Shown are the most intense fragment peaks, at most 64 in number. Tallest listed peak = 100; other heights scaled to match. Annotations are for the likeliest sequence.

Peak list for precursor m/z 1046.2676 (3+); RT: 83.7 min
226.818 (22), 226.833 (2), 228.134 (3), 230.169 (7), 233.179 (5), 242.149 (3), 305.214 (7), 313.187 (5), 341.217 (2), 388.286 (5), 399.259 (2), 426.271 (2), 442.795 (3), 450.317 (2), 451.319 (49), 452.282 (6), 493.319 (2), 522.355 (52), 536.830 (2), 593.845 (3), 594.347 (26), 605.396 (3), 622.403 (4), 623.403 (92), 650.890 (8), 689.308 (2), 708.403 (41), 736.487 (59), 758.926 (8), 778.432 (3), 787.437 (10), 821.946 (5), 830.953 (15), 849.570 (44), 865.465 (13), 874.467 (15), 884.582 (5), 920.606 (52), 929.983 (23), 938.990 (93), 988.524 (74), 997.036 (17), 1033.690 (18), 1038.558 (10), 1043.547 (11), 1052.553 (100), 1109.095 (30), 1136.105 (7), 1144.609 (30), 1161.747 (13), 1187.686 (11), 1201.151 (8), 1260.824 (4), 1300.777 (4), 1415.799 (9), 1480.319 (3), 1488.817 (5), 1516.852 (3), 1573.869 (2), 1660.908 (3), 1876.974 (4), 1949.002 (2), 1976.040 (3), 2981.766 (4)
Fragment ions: 451.319 = y(1), 522.355 = y(2), 623.403 = y(3), 736.487 = y(4), 849.570 = y(5), 920.606 = y(6), 1033.690 = y(7), 1161.747 = y(8), 1260.824 = y(9), 452.282 = b(1), 884.582 = b(2), 442.795 = b(2)++, 493.319 = b(3)++, 536.830 = b(4)++, 1187.686 = b(5), 594.347 = b(5)++, 1300.777 = b(6), 650.890 = b(6)++, 1415.799 = b(7), 708.403 = b(7)++, 1516.852 = b(8), 758.926 = b(8)++, 1573.869 = b(9), 787.437 = b(9)++, 1660.908 = b(10), 830.953 = b(10)++, 874.467 = b(11)++, 1876.974 = b(12), 938.990 = b(12)++, 1976.040 = b(13), 988.524 = b(13)++, 1052.553 = b(14)++, 1109.095 = b(15)++, 1144.609 = b(16)++, 1201.151 = b(17)++, 605.396 = y(3)-H2O, 622.403 = y(9)-NH3++, 778.432 = b(9)-H2O++, 821.946 = b(10)-H2O++, 865.465 = b(11)-H2O++, 929.983 = b(12)-H2O++, 1043.547 = b(14)-H2O++, 1136.105 = b(16)-NH3++, 228.134 = internal VQ, 242.149 = internal QI, 313.187 = internal QIA, 341.217 = internal VQI, 399.259 = internal ALLT, 426.271 = internal QIAL, 305.214 = whole tag
Candidate: [TMTpro]-FK[TMTpro]TSDLDTGSSEVQIALLTAK[TMTpro] [very high]
Theoretical neutral mass: 3135.7849 Da
Precursor mass error: -1.2 ppm
Bonds covered: 20 of 20
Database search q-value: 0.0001
Taxon: Bdellovibrio bacteriovorus
Neutral mass: 3135.781 Da
Order taken from the database: none

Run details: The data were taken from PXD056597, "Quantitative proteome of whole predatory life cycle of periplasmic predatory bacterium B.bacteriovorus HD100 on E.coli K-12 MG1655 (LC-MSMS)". The sample analysed here came from Bdellovibrio bacteriovorus HD100. Enzymatic digestion was performed using trypsin. For these measurements the instrument was Orbitrap Fusion Lumos.